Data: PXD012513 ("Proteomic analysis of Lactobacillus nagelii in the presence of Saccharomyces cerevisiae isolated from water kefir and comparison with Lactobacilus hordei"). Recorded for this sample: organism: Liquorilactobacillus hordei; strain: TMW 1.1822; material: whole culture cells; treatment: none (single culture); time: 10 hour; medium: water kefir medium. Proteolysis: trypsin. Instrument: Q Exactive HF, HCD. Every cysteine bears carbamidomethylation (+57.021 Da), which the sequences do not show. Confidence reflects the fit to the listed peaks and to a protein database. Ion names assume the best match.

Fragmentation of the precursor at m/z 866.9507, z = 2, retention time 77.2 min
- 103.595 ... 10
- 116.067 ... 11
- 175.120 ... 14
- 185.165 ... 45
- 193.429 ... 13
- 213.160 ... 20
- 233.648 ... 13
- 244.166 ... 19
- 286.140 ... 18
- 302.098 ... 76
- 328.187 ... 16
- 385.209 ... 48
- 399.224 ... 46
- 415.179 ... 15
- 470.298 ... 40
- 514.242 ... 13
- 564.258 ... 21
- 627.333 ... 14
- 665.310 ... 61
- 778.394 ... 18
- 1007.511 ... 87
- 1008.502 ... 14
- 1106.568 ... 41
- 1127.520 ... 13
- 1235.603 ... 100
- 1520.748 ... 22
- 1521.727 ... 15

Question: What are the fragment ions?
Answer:
mz,ion
185.165,a2+
213.160,b2+
286.140,DGI internal
328.187,b3+
385.209,b4+
399.224,GIEV internal
415.179,DGIE internal
564.258,y6+
627.333,b6+
665.310,y7+
778.394,y8+
1007.511,y10+
1106.568,y11+
1235.603,y12+
1520.748,y15+

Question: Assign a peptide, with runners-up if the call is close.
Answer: LVDGIEVTQITSGADSK (0.99)

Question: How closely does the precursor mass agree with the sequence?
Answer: Since the calculated m/z is 866.9518, the error works out to -1.3 ppm.

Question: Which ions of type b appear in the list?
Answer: b2, b3, b4 and b6.